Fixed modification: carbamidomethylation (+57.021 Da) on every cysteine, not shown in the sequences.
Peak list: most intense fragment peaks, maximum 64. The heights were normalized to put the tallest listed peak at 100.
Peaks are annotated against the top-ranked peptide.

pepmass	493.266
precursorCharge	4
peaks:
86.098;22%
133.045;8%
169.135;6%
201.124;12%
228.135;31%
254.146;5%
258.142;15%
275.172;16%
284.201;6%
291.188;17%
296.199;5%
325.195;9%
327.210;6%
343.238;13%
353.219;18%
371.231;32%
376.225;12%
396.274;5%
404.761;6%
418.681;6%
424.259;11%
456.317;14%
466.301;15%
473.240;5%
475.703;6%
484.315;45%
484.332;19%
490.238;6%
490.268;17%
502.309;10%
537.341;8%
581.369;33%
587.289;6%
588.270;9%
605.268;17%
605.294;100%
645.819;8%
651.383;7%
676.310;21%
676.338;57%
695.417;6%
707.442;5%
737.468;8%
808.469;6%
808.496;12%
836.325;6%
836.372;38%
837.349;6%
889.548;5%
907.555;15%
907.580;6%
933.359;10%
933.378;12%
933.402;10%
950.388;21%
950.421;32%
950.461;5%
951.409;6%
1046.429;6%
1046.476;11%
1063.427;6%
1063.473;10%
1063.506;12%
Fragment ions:
275.172 → y_3 +GAK
376.225 → y_4 +T
490.268 → y_5 +N
605.294 → y_6 +D
676.338 → y_7 +A
836.372 → y_8 +C
418.681 → y_8++
950.388 → y_9 +N
475.703 → y_9++
1063.473 → y_10 +I
645.819 → y_13++ +GAV
201.124 → b_2 +IS
371.231 → b_4 +LG
484.315 → b_5 +L
581.369 → b_6 +P
737.468 → b_8 +VG
808.496 → b_9 +A
907.555 → b_10 +V
258.142 → y_3-NH3
473.240 → y_5-NH3
587.289 → y_6-H2O
588.270 → y_6-NH3
933.378 → y_9-NH3
1046.476 → y_10-NH3
296.199 → b_3-H2O
353.219 → b_4-H2O
466.301 → b_5-H2O
889.548 → b_10-H2O
343.238 → a_4
456.317 → a_5
228.135 → internal IN
424.259 → internal PVGAV
537.341 → internal PVGAVI
86.098 → Imm-L/I
133.045 → Imm-C(cam)
Possible sequences:
1) ISLGLPVGAVINCADNTGAK | very high, 99%
PTMs: only the fixed ones | Share of listed intensity explained: 71% | Backbone bonds with an ion: 15 of 19 | Observed mass: 1969.035 Da | Order not shown by the fragments: I1-S2, L3-G4, G18-K20

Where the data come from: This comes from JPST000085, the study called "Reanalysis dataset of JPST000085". Sample source (organism): Homo sapiens. Conditions of this sample: strain: 585A1 induced pluripotent stem cell line; material: cells. Protein digestion was performed with trypsin. Data acquired on TripleTOF 5600.